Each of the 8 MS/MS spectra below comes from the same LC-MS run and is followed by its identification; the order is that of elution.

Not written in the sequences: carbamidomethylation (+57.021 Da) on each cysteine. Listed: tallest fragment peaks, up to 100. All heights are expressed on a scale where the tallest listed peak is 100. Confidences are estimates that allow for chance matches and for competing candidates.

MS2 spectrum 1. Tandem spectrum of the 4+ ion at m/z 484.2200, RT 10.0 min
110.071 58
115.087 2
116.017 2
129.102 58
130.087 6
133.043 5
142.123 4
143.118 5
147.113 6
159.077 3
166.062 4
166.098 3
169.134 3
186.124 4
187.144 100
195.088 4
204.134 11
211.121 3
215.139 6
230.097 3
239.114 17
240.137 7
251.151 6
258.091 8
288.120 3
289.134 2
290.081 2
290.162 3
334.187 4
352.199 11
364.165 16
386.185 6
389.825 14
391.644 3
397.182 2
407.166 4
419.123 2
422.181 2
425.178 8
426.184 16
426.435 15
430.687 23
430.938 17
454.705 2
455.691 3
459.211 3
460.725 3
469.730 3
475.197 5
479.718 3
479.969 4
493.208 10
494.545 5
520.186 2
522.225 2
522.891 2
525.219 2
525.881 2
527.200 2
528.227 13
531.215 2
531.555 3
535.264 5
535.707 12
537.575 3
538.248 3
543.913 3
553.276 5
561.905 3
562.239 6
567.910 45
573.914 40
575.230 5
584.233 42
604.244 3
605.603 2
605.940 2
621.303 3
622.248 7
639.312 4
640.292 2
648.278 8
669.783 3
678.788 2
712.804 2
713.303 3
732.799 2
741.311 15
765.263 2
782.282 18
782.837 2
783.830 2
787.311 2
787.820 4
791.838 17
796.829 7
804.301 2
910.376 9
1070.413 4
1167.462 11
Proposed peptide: TIHTGEKPCKCEECGK
Posterior probability: 99%
Calculated mass: 1932.8492 Da
Bonds covered: 14 of 15
Residues whose order the peaks leave open: T1-I2
Identified fragments: 110.07 (H immonium), 129.10 (y1-H2O+), 130.09 (y1-NH3+), 133.04 (C(cam) immonium), 147.11 (y1+), 159.08 (internal TG), 186.12 (y2-H2O+), 187.14 (a2+), 204.13 (y2+), 211.12 (internal HT-CO), 215.14 (b2+), 230.10 (internal PC-CO), 239.11 (internal HT), 251.15 (internal IH), 258.09 (internal PC), 288.12 (internal TGE), 289.13 (internal CK), 290.08 (internal CE), 334.19 (b3-H2O+), 352.20 (b3+), 364.17 (y3+), 386.19 (internal KPC), 389.83 (y9+++), 391.64 (y6++), 419.12 (internal CEE), 425.18 (internal HTGE), 430.69 (y14++++), 430.94 (y14++++ isotope), 455.69 (y7++), 475.20 (y4-H2O+), 479.72 (precursor-H2O++++), 479.97 (precursor-H2O++++ isotope), 493.21 (y4+), 494.55 (y12+++), 528.23 (y13+++), 535.71 (y8++), 573.91 (y14+++), 575.23 (y9-H2O++), 584.23 (y9++), 604.24 (y5-H2O+), 621.30 (b6-H2O+), 622.25 (y5+), 639.31 (b6+), 648.28 (y10++), 712.80 (y11++), 713.30 (y11++ isotope), 732.80 (y12-NH3++), 741.31 (y12++), 782.28 (y6+), 782.84 (y13-H2O++), 791.84 (y13++), 804.30 (internal PCKCEE), 910.38 (y7+), 1070.41 (y8+), 1167.46 (y9+)

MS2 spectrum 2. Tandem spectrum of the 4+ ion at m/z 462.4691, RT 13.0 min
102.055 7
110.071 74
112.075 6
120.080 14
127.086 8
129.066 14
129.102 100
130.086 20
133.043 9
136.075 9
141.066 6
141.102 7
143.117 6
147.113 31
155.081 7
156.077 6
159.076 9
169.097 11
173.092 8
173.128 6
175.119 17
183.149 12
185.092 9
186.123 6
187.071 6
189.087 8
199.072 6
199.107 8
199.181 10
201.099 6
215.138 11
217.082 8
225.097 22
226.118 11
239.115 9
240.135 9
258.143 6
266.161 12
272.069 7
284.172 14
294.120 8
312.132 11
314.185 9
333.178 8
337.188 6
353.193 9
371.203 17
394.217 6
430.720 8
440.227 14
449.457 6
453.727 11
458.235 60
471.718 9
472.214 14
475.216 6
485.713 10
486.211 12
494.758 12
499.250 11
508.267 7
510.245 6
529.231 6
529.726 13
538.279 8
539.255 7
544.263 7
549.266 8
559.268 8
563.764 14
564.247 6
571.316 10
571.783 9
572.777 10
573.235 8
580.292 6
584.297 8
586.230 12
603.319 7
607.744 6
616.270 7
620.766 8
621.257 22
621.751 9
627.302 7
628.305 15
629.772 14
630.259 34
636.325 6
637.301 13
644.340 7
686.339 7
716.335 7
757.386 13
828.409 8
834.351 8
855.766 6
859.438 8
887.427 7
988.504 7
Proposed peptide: QCDKAFTHSSNLSSHK
Posterior probability: 90%
Calculated mass: 1845.8428 Da
Bonds covered: 7 of 15
Residues whose order the peaks leave open: Q1-F6, T7-H8, S9-N11
Identified fragments: 110.07 (H immonium), 120.08 (F immonium), 129.10 (y1-H2O+), 130.09 (y1-NH3+), 133.04 (C(cam) immonium), 147.11 (y1+), 266.16 (y2-H2O+), 272.07 (b2-NH3+), 284.17 (y2+), 294.12 (internal HSS-H2O), 312.13 (internal HSS), 353.19 (y3-H2O+), 371.20 (y3+), 440.23 (y4-H2O+), 458.24 (y4+), 485.71 (b8-H2O++), 486.21 (b8-NH3++), 529.23 (b9-H2O++), 529.73 (b9-NH3++), 549.27 (y10++), 571.32 (y5+), 573.24 (b10-NH3++), 586.23 (b5-NH3+), 629.77 (b11-H2O++), 630.26 (b11-NH3++), 834.35 (b7-NH3+), 859.44 (y8+)

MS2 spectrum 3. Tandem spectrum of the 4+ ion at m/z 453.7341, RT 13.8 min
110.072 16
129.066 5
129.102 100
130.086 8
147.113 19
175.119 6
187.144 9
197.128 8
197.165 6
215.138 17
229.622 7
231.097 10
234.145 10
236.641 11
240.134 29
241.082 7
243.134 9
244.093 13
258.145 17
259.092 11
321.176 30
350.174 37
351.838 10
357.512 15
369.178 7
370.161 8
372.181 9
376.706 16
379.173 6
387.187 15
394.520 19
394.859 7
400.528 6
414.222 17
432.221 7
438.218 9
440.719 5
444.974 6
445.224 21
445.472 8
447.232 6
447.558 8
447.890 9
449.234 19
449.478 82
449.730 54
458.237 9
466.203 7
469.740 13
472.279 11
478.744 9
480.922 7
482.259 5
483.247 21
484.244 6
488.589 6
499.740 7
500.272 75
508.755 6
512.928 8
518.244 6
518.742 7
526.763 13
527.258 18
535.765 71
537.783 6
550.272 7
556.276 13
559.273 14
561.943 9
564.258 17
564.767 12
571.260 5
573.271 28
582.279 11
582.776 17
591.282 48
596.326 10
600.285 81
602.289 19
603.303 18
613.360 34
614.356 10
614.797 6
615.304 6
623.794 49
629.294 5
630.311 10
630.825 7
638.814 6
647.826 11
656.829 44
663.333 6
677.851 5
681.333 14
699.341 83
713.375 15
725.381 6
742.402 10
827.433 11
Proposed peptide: KEEILENEKPSGHSSK
Posterior probability: 99%
Calculated mass: 1810.9061 Da
Bonds covered: 14 of 15
Residues whose order the peaks leave open: S11-G12
Identified fragments: 110.07 (H immonium), 129.10 (y1-H2O+), 130.09 (y1-NH3+), 147.11 (y1+), 215.14 (internal EI-CO), 229.62 (y4++), 231.10 (internal EE-CO), 234.15 (y2+), 240.13 (b2-H2O+), 241.08 (internal EE-H2O), 243.13 (internal EI), 244.09 (internal EN), 258.15 (b2+), 259.09 (internal EE), 321.18 (y3+), 350.17 (y7++), 357.51 (y10+++), 369.18 (b3-H2O+), 370.16 (b3-NH3+), 379.17 (internal PSGH), 387.19 (b3+), 400.53 (y11+++), 414.22 (y8++), 438.22 (y12+++), 449.23 (precursor-H2O++++), 449.48 (precursor-NH3++++), 449.73 (precursor-NH3++++ isotope), 458.24 (y4+), 466.20 (internal PSGHS), 469.74 (y9-H2O++), 472.28 (a4+), 478.74 (y9++), 482.26 (b4-H2O+), 483.25 (b4-NH3+), 484.24 (b8-H2O++), 500.27 (b4+), 526.76 (y10-H2O++), 527.26 (y10-NH3++), 535.77 (y10++), 561.94 (y15+++), 591.28 (y11-H2O++), 596.33 (b5-NH3+), 600.29 (y11++), 602.29 (y6+), 613.36 (b5+), 647.83 (y12-H2O++), 656.83 (y12++), 677.85 (b12++), 681.33 (y7-H2O+), 699.34 (y7+), 713.38 (y13++), 725.38 (b6-NH3+), 742.40 (b6+), 827.43 (y8+)

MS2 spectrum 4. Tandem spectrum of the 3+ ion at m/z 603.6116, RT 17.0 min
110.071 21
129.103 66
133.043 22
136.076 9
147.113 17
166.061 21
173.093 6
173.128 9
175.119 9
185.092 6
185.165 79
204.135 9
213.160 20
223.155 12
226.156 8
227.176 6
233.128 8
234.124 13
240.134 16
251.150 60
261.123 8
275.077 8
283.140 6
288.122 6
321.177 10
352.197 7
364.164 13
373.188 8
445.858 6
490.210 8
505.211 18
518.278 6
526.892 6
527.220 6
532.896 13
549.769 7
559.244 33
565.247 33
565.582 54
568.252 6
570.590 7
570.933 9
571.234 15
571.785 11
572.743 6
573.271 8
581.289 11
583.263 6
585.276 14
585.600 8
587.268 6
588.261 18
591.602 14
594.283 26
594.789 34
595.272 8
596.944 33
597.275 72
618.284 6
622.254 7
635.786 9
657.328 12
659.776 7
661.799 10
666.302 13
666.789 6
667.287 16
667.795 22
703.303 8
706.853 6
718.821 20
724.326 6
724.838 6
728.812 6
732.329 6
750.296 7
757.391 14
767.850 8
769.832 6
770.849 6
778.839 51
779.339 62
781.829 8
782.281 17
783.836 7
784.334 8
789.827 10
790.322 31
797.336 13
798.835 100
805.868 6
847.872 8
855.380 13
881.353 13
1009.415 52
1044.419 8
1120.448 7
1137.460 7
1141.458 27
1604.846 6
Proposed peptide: VICNGKQPDMETDSSK
Posterior probability: 98%
Calculated mass: 1807.8080 Da
Bonds covered: 8 of 15
Residues whose order the peaks leave open: G5-Q7, P8-D9, M10-D13
Identified fragments: 129.10 (y1-H2O+), 133.04 (C(cam) immonium), 147.11 (y1+), 185.17 (a2+), 213.16 (b2+), 321.18 (y3+), 373.19 (b3+), 505.21 (y9++), 532.90 (y14+++), 570.59 (y15+++), 661.80 (y12++), 718.82 (y13++), 789.83 (y14-H2O++), 790.32 (y14-NH3++), 797.34 (y7+), 798.84 (y14++), 855.38 (y15++), 1009.42 (y9+), 1120.45 (y10-NH3+)

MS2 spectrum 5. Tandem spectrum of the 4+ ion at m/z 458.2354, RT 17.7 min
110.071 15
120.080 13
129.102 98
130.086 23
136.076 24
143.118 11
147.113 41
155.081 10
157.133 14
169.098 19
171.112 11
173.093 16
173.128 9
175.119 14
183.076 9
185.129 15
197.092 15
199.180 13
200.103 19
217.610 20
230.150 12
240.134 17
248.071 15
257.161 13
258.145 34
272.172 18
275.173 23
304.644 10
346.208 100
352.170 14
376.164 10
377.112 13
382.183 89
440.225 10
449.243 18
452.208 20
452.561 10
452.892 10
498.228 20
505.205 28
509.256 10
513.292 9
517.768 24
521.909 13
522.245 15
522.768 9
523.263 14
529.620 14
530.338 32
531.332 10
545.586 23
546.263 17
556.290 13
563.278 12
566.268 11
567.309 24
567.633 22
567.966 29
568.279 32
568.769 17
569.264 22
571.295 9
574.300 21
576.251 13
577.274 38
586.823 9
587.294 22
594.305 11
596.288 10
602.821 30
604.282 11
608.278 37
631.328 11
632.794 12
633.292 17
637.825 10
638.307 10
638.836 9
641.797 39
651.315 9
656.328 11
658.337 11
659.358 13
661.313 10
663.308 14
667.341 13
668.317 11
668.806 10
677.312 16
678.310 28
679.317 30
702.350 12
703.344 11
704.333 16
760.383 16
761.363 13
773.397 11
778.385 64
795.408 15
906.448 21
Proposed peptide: ENRPEAVKSCEALAQK
Posterior probability: 99%
Calculated mass: 1828.9101 Da
Bonds covered: 12 of 15
Residues whose order the peaks leave open: R3-P4, S9-E11
Identified fragments: 129.10 (y1-H2O+), 130.09 (y1-NH3+), 147.11 (y1+), 230.15 (y4++), 257.16 (y2-H2O+), 258.15 (y2-NH3+), 275.17 (y2+), 304.64 (b5-H2O++), 346.21 (y3+), 376.16 (internal KSC), 377.11 (internal SCE), 382.18 (b3-H2O+), 509.26 (y9-NH3++), 517.77 (y9++), 529.62 (y14+++), 530.34 (y5+), 567.31 (y10++), 567.63 (y15+++), 567.97 (y15+++ isotope), 577.27 (b10-H2O++), 594.31 (y11-NH3++), 602.82 (y11++), 608.28 (b5-H2O+), 641.80 (b11-H2O++), 658.34 (y12-H2O++), 667.34 (y12++), 677.31 (b12-H2O++), 679.32 (b6-H2O+), 778.39 (b14++), 906.45 (y8+)

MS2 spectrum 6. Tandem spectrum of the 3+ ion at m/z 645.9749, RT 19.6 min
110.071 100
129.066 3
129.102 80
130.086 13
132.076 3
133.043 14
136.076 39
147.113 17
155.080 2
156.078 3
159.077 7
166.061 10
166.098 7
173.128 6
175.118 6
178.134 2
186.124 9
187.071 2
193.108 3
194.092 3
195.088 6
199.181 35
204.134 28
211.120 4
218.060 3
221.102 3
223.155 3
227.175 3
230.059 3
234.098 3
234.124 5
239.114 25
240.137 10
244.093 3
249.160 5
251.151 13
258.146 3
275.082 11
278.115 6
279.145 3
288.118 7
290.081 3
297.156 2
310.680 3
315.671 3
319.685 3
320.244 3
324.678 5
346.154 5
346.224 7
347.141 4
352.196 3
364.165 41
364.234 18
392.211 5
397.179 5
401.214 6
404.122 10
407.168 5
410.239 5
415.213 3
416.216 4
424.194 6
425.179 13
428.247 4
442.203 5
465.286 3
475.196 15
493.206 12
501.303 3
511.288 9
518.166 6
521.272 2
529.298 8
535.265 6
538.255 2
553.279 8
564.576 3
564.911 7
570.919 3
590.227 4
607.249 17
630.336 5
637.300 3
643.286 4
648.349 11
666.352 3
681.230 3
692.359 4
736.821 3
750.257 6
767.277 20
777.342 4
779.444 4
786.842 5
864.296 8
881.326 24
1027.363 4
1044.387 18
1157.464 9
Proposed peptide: IIHTGEKLYNCNECGK
Posterior probability: 99%
Calculated mass: 1934.8979 Da
Bonds covered: 13 of 15
Residues whose order the peaks leave open: G5-E6
Identified fragments: 110.07 (H immonium), 129.10 (y1-H2O+), 130.09 (y1-NH3+), 133.04 (C(cam) immonium), 136.08 (Y immonium), 147.11 (y1+), 159.08 (internal TG), 186.12 (y2-H2O+), 187.07 (internal GE), 199.18 (a2+), 204.13 (y2+), 211.12 (internal HT-CO), 218.06 (internal CG), 221.10 (internal HT-H2O), 223.16 (internal IH-CO), 227.18 (b2+), 239.11 (internal HT), 244.09 (internal NE), 251.15 (internal IH), 258.15 (internal EK), 275.08 (internal NC), 278.12 (internal YN), 288.12 (internal TGE), 290.08 (internal EC), 346.15 (y3-H2O+), 346.22 (b3-H2O+), 347.14 (y3-NH3+), 352.20 (internal IHT), 364.17 (y3+), 364.23 (b3+), 404.12 (internal CNE), 416.22 (internal TGEK), 425.18 (internal HTGE), 428.25 (internal GEKL), 465.29 (b4+), 475.20 (y4-H2O+), 493.21 (y4+), 518.17 (internal NCNE), 590.23 (y5-NH3+), 607.25 (y5+), 643.29 (y10++), 750.26 (y6-NH3+), 767.28 (y6+), 779.44 (b7+), 786.84 (y13++), 864.30 (y7-NH3+), 881.33 (y7+), 1027.36 (y8-NH3+), 1044.39 (y8+), 1157.46 (y9+)

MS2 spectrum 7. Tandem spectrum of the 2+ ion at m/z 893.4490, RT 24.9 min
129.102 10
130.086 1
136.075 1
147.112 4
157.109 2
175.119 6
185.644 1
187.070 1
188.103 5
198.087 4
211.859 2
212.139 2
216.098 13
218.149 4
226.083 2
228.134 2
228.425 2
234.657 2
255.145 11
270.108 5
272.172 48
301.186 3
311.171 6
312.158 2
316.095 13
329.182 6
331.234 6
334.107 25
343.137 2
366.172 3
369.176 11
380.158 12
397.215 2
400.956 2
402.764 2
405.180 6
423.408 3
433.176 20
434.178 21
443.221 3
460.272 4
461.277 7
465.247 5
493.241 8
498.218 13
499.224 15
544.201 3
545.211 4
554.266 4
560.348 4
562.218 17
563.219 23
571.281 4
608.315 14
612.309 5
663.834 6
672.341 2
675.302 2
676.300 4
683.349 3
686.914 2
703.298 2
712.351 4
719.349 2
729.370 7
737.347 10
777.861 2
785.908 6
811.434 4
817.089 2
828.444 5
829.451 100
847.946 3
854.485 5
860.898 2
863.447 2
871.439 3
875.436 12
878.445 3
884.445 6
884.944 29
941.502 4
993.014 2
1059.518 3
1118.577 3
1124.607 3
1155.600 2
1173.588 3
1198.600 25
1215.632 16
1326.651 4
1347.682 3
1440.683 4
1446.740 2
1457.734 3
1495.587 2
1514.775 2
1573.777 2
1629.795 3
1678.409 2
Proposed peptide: NTLNQPCSGSVSLRPR
Posterior probability: 90%
Calculated mass: 1784.8952 Da
Bonds covered: 7 of 15
Residues whose order the peaks leave open: N1-T2, C7-R14
Identified fragments: 157.11 (y1-H2O+), 175.12 (y1+), 188.10 (a2+), 198.09 (b2-H2O+), 216.10 (b2+), 255.15 (y2-NH3+), 272.17 (y2+), 301.19 (a3+), 311.17 (b3-H2O+), 312.16 (b3-NH3+), 329.18 (b3+), 443.22 (b4+), 554.27 (b5-NH3+), 571.28 (b5+), 608.32 (y11++), 663.83 (y12-NH3++), 672.34 (y12++), 729.37 (y13++), 785.91 (y14++), 854.49 (y8-NH3+), 884.45 (precursor-H2O++), 884.94 (precursor-NH3++), 941.50 (y9-NH3+), 1118.58 (y10+), 1198.60 (y11-NH3+), 1215.63 (y11+), 1326.65 (y12-NH3+), 1440.68 (y13-NH3+), 1457.73 (y13+)

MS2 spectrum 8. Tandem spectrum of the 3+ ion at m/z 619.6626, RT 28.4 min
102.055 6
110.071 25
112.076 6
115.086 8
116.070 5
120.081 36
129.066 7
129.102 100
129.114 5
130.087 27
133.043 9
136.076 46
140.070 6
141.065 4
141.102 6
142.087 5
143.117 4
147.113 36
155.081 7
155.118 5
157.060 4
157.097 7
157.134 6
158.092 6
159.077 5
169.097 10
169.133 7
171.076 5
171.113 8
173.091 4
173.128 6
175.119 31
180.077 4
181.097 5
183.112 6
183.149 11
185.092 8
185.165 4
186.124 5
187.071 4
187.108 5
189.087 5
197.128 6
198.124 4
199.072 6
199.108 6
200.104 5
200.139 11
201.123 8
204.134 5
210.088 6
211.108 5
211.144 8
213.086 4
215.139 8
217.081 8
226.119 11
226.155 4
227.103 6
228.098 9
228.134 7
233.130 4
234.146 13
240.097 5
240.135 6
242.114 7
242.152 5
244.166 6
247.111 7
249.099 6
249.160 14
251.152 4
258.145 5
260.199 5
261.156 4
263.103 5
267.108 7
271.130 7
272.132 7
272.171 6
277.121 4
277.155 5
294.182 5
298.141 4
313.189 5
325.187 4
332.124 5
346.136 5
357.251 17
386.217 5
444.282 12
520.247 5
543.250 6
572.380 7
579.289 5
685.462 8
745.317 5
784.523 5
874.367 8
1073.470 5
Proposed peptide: YLEHSDEQAVIKSPLK
Posterior probability: 99%
Calculated mass: 1855.9680 Da
Bonds covered: 11 of 15
Residues whose order the peaks leave open: Y1-L2, E3-H4, S5-D6, Q8-A9
Identified fragments: 102.06 (E immonium), 110.07 (H immonium), 129.10 (y1-H2O+), 130.09 (y1-NH3+), 136.08 (Y immonium), 147.11 (y1+), 249.16 (a2+), 260.20 (y2+), 272.13 (b4++), 277.16 (b2+), 313.19 (internal KSP), 357.25 (y3+), 444.28 (y4+), 543.25 (b4+), 572.38 (y5+), 685.46 (y6+), 745.32 (b6+), 784.52 (y7+), 874.37 (b7+), 1073.47 (b9+)

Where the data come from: Recorded for this sample: run type: standard. Fragmented using HCD. These are synthetic peptides, not a digest.